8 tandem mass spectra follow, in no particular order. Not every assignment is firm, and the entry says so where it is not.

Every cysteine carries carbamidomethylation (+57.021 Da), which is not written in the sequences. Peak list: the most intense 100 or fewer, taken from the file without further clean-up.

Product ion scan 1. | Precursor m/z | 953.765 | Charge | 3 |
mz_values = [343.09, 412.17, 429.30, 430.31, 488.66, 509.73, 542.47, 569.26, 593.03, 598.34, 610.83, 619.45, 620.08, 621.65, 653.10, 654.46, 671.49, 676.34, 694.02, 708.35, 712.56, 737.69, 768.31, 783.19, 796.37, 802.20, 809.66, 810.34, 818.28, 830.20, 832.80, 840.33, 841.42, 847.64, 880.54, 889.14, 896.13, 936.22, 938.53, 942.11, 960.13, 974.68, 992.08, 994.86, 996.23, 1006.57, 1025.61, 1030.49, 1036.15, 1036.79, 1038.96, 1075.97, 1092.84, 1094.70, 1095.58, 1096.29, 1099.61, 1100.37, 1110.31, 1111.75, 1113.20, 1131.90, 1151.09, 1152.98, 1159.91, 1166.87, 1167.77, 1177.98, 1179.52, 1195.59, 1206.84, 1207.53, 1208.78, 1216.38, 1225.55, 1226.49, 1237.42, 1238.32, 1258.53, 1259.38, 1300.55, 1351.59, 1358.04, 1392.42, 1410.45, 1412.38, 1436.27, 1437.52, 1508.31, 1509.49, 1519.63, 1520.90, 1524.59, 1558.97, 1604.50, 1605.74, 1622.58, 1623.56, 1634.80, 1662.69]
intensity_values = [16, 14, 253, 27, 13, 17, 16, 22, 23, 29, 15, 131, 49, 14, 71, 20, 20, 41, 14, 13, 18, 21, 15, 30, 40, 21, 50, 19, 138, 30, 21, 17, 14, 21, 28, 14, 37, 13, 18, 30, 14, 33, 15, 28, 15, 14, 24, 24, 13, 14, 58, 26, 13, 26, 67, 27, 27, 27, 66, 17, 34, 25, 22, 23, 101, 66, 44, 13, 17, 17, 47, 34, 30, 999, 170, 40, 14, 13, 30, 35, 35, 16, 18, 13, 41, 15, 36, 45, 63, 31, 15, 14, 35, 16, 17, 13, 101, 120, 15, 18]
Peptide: LLEELS[+79.9663]DDDDPDANPDLEIQIPANK (90%)
Matched intensity: 56%
Assigned peaks:
429.30: y4+
430.31: y4+ isotope
598.34: b5+
619.45: y11++
676.34: y12++
818.28: y15++
880.54: b7+
1025.61: y9+
1095.58: b19++
1110.31: b9+
1159.91: b20++
1216.38: b21++
1225.55: b10+
1226.49: b10+ isotope
1410.45: b13-H3PO4+
1437.52: b12+
1524.59: b14-H3PO4+
1622.58: b14+
1623.56: b14+ isotope

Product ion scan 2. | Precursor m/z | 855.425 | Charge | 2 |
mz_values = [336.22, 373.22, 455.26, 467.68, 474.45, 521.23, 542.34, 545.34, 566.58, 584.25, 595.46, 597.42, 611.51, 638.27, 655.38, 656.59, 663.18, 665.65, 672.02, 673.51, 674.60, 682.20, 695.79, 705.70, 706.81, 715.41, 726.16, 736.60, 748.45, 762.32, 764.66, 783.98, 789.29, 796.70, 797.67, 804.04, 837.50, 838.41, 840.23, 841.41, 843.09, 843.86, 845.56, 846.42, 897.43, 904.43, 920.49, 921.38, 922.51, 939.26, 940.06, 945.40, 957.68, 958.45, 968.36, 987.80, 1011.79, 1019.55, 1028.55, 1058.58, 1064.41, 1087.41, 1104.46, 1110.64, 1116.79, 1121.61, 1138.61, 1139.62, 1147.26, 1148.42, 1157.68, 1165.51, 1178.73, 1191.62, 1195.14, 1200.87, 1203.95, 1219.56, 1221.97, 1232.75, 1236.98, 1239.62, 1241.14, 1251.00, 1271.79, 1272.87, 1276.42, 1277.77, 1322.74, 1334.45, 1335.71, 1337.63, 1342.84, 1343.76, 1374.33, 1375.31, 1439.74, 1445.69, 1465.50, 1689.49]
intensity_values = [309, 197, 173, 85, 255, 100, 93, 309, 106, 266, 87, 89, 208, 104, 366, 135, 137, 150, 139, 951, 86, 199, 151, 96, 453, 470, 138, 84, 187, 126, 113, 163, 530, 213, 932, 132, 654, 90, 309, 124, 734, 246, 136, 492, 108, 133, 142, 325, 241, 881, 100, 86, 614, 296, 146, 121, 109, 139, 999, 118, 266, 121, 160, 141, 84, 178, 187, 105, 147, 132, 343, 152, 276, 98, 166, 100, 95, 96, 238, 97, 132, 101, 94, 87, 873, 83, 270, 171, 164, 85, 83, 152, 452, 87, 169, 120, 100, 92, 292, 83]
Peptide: S[+79.9663]LSANEANAVQATLLK (90%); alternatively SLS[+79.9663]ANEANAVQATLLK (5%)
Matched intensity: 40%
Assigned peaks (top candidate):
373.22: y3+
455.26: b5-H3PO4+
474.45: y4+
545.34: y5+
584.25: b6-H3PO4+
655.38: b7-H3PO4+
672.02: y13++
673.51: y6+
674.60: y6+ isotope
682.20: b6+
715.41: y14++
846.42: parent-H2O++
920.49: b9-H2O+
921.38: b9-NH3+
922.51: b9-NH3+ isotope
957.68: y9+
1019.55: b10-H2O+
1028.55: y10+
1138.61: b12-H3PO4+
1139.62: b12-H3PO4+ isotope
1157.68: y11+
1165.51: b11+
1219.56: b12-NH3+
1239.62: b13-H3PO4+
1271.79: y12+
1272.87: y12+ isotope
1337.63: b13+
1342.84: y13+
1343.76: y13+ isotope

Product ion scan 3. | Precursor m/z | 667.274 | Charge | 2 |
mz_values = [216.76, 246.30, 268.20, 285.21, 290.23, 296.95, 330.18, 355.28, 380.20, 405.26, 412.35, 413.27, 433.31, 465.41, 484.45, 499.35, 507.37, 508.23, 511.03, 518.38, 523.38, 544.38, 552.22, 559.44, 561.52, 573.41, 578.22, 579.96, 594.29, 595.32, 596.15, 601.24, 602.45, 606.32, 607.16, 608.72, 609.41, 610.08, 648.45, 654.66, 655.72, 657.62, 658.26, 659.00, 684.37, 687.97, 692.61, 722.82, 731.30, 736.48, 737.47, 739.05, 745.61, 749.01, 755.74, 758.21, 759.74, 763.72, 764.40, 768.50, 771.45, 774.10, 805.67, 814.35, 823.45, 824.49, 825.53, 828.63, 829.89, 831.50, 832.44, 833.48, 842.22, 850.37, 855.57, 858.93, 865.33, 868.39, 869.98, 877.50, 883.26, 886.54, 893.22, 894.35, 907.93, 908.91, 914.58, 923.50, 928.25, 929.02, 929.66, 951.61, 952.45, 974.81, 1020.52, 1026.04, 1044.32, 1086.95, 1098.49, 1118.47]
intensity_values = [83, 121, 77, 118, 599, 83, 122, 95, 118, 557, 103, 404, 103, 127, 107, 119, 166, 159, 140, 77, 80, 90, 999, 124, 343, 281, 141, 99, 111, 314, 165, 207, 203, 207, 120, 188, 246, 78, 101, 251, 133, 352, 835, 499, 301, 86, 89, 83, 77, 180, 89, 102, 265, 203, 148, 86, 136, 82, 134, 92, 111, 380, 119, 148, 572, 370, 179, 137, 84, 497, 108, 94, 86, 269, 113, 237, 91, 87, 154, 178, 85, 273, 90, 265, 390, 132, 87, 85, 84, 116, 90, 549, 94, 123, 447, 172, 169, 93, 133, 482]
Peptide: SQS[+79.9663]QSLAFDDR (85%); alternatively S[+79.9663]QSQSLAFDDR (10%)
Matched intensity: 38%
Assigned peaks (top candidate):
285.21: b3-H3PO4+
290.23: y2+
405.26: y3+
413.27: b4-H3PO4+
552.22: y4+
606.32: y5-NH3+
658.26: parent-H2O++
684.37: b7-H3PO4+
736.48: y6+
737.47: y6+ isotope
764.40: b7-H2O+
823.45: y7+
824.49: y7+ isotope
831.50: b8-H3PO4+
832.44: b8-H3PO4+ isotope
951.61: y8+
952.45: y8+ isotope
1020.52: y9-H3PO4+
1118.47: y9+

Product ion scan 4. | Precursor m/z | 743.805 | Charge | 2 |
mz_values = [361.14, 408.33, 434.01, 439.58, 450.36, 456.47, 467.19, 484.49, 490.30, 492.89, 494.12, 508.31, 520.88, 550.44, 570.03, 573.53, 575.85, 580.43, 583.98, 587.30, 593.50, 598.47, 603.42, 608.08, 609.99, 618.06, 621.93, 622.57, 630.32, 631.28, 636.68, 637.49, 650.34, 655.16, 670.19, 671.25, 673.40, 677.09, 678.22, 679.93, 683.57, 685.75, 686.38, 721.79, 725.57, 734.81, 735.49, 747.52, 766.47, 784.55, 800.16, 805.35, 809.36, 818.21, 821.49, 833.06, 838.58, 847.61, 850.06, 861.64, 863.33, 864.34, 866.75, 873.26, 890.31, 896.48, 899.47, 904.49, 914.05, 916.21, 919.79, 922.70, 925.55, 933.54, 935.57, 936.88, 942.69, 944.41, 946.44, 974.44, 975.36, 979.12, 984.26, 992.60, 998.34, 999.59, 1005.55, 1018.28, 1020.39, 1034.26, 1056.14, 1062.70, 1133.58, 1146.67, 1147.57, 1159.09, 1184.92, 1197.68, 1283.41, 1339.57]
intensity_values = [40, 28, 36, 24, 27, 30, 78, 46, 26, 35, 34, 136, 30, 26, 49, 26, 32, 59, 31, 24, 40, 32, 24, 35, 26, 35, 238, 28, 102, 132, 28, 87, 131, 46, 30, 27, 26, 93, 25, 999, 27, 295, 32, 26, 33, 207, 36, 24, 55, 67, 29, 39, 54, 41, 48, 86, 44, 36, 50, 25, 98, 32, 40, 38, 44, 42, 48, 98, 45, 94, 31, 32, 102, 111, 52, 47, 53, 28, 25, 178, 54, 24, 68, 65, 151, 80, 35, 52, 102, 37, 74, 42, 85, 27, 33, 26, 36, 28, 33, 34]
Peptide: GAPQLSS[+79.9663]EEM[+15.9949]WR (85%); alternatively GAPQLS[+79.9663]SEEM[+15.9949]WR (15%)
Matched intensity: 29%
Assigned peaks (top candidate):
450.36: b5-NH3+
508.31: y3+
631.28: y9++ or y10-H3PO4++
637.49: y4+
679.93: y10++
734.81: parent-H2O++
766.47: y5+
933.54: y6+
1020.39: y7+
1133.58: y8+

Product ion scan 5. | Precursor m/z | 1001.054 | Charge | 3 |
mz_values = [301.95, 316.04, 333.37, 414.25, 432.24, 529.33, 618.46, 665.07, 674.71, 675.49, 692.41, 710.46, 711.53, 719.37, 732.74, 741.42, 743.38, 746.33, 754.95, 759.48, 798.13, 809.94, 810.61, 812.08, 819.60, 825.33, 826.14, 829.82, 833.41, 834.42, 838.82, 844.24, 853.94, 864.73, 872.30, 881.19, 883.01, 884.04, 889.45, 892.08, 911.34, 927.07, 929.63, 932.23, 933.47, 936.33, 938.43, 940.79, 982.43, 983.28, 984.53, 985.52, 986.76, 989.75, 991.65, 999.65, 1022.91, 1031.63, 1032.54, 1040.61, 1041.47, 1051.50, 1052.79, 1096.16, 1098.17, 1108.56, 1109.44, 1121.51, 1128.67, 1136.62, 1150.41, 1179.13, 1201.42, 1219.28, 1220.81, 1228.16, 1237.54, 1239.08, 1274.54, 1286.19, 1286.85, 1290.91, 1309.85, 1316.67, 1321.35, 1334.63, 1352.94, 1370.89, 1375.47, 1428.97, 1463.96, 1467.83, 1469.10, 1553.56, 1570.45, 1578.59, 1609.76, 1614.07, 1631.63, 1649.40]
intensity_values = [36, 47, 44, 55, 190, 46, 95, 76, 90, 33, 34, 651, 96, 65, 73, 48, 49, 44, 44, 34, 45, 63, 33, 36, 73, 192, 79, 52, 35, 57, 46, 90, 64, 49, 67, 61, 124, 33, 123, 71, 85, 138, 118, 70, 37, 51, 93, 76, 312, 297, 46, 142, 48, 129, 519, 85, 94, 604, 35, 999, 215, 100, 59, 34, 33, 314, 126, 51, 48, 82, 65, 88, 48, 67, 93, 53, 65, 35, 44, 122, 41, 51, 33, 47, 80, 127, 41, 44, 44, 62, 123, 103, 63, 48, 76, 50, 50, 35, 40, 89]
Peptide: AAGGEEHT[+79.9663]GITDDEADDEGEPDYDVASR (80%); alternatively AAGGEEHTGIT[+79.9663]DDEADDEGEPDYDVASR (20%)
Assigned peaks (top candidate):
333.37: y3+
432.24: y4+
529.33: y5-H2O+
692.41: y6-H2O+
710.46: y6+
711.53: y6+ isotope
825.33: y7+ or b16++
833.41: b8+
883.01: b17++ or y16-H2O++
892.08: y16++
927.07: b19-H3PO4++
938.43: b18-H2O++
985.52: b10-H2O+
991.65: b20-H3PO4++
1031.63: b20-H2O++
1040.61: b20++
1051.50: y9+
1108.56: y10+
1109.44: y10+ isotope
1121.51: b12-H3PO4+
1179.13: b23-H3PO4++
1228.16: b23++
1237.54: y11+
1334.63: b13+ or y12-H2O+
1467.83: y13+

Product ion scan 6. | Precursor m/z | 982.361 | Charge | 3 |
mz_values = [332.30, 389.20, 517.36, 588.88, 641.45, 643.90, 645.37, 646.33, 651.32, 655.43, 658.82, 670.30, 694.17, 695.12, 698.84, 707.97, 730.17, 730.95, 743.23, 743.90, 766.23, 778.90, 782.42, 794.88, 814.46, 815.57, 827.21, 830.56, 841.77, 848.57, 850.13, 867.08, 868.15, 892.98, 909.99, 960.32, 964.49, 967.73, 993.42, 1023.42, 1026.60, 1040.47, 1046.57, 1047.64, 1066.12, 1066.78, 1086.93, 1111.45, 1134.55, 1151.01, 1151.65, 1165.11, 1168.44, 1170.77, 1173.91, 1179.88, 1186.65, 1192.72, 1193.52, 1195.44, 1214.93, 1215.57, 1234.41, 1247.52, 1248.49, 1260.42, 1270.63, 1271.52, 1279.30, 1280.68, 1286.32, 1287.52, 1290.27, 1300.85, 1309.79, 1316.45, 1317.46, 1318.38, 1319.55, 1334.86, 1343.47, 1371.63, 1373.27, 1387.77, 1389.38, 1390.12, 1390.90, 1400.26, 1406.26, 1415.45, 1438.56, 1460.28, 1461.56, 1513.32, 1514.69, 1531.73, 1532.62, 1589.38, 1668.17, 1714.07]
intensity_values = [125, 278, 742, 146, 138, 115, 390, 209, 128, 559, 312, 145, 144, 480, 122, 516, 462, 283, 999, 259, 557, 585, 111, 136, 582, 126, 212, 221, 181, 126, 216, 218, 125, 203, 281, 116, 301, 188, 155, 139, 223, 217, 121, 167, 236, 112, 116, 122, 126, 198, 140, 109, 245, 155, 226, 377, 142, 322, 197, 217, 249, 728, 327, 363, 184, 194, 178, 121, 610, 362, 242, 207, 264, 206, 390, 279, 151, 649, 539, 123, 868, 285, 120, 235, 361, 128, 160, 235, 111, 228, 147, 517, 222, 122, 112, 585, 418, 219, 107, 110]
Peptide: AEGEDDDDDGDLAAAAGADS[+79.9663]DDEGAGAGAGGK (90%)
Matched intensity: 45%
Assigned peaks:
332.30: y4+
389.20: y5+
517.36: y7+
643.90: y14++
645.37: y9+
646.33: y9+ isotope
658.82: y16-H3PO4++
707.97: y16++
743.23: y17++
766.23: b16++
778.90: y18++
794.88: b17++
814.46: y19++
830.56: b18++
850.13: y20++
1134.55: b11+
1151.01: b23++
1165.11: y26++
1179.88: b24++
1214.93: b25++
1234.41: b26-H2O++
1247.52: b12+
1248.49: b12+ isotope
1279.30: b27++
1286.32: y14+
1318.38: b13+
1319.55: b13+ isotope
1371.63: b30++ or b14-H2O+
1373.27: y30++
1389.38: b14+
1400.26: b31++
1531.73: b16+
1532.62: b16+ isotope

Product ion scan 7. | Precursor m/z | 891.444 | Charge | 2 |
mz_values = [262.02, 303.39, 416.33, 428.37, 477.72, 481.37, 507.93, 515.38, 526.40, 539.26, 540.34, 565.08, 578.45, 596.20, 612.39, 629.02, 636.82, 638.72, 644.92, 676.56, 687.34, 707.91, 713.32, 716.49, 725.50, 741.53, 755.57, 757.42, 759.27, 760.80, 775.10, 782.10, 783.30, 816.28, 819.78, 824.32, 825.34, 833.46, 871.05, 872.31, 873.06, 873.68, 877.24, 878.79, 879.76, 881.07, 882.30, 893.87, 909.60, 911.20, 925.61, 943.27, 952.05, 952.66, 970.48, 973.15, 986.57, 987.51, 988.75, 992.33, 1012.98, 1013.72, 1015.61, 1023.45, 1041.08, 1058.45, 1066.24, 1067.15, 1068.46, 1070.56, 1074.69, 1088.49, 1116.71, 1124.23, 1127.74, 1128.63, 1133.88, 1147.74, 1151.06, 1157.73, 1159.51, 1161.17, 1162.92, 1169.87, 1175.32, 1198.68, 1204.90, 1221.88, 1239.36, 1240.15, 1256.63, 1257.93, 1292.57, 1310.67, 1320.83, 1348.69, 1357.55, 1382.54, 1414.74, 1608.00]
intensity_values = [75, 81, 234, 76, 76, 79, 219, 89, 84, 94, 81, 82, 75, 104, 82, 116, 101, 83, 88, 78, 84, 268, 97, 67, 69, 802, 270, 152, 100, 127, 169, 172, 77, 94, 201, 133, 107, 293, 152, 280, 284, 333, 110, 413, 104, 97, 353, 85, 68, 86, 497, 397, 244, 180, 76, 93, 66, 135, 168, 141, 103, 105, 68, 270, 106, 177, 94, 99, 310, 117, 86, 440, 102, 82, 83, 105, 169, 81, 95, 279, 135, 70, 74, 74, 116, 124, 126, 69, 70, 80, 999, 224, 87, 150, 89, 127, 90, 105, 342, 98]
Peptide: S[+79.9663]TVGTPAYIAPEVLQR (65%); alternatively ST[+79.9663]VGTPAYIAPEVLQR (35%)
Assigned peaks (top candidate):
416.33: y3+
428.37: b5-H3PO4+
515.38: y4+
526.40: b5+
596.20: b7-H3PO4+
629.02: y11++
707.91: y13++
741.53: y6+
757.42: y14++
759.27: b8-H3PO4+
882.30: parent-H2O++
925.61: y8+
943.27: b10-H3PO4+
970.48: b9+
1023.45: b10-H2O+
1088.49: y9+
1159.51: y10+
1256.63: y11+
1348.69: b13-H2O+
1414.74: y13+

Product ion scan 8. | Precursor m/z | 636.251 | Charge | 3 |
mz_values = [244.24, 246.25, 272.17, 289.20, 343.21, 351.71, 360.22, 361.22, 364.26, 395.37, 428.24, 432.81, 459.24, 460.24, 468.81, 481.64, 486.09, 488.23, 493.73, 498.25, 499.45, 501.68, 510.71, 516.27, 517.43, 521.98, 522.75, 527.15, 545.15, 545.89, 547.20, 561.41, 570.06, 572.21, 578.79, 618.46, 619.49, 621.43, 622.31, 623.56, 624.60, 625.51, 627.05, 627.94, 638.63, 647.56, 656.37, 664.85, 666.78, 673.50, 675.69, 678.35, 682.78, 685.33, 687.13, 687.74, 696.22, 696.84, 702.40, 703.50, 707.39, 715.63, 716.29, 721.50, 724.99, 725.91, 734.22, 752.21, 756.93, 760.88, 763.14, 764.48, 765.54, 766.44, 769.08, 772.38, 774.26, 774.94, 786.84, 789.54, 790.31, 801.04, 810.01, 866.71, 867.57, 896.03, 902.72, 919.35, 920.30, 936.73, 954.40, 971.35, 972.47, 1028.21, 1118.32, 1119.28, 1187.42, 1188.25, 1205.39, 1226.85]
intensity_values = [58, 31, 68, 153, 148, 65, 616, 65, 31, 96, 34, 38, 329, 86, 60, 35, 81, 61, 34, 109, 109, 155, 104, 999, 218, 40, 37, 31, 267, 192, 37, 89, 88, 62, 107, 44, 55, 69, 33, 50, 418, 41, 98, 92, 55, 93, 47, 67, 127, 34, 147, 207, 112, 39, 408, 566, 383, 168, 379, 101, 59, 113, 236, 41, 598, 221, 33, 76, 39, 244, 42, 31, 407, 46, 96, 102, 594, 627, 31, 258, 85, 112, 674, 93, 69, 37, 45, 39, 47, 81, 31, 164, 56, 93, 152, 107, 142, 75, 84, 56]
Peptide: HETS[+79.9663]SM[+15.9949]SDFSWGVANR (45%); alternatively HET[+79.9663]SSM[+15.9949]SDFSWGVANR (30%); alternatively HETSS[+79.9663]M[+15.9949]SDFSWGVANR (25%)
Assigned peaks (top candidate):
272.17: y2-NH3+
289.20: y2+
343.21: y3-NH3+
351.71: y6++
360.22: y3+
361.22: y3+ isotope
395.37: y7++
459.24: y4+
460.24: y4+ isotope
468.81: y8++
486.09: b8++
498.25: y5-H2O+
510.71: b9-H3PO4++
516.27: y5+
517.43: y5+ isotope
570.06: y10++
647.56: b11-H3PO4++
675.69: b12-H3PO4++
685.33: y6-NH3+
687.13: y12++
696.22: b11++
702.40: y6+
703.50: y6+ isotope
721.50: y13-H3PO4++
724.99: b12++
760.88: b14-H3PO4++
765.54: b13-H2O++
774.26: b13++
789.54: y7+
801.04: b14-H2O++
810.01: b14++
866.71: b15++
971.35: b8+
972.47: b8+ isotope
1118.32: b9+
1119.28: b9+ isotope
1187.42: b10-H2O+
1188.25: b10-H2O+ isotope
1205.39: b10+

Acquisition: The study asks which phosphorylation events depend on the kinase TAR1 in Chlamydomonas reinhardtii under photoautotrophic nitrogen-deficient conditions with air containing 5% CO2. Wild type, the tar1-1 mutant and a third line (C1, probably a complemented line) were sampled at 0, 0.5 and 6 h, with four replicates each, for phosphoproteomics. Proteolysis was carried out with trypsin. Recorded on LTQ Orbitrap. Fragments were measured at unit resolution, so match them within 0.5 m/z.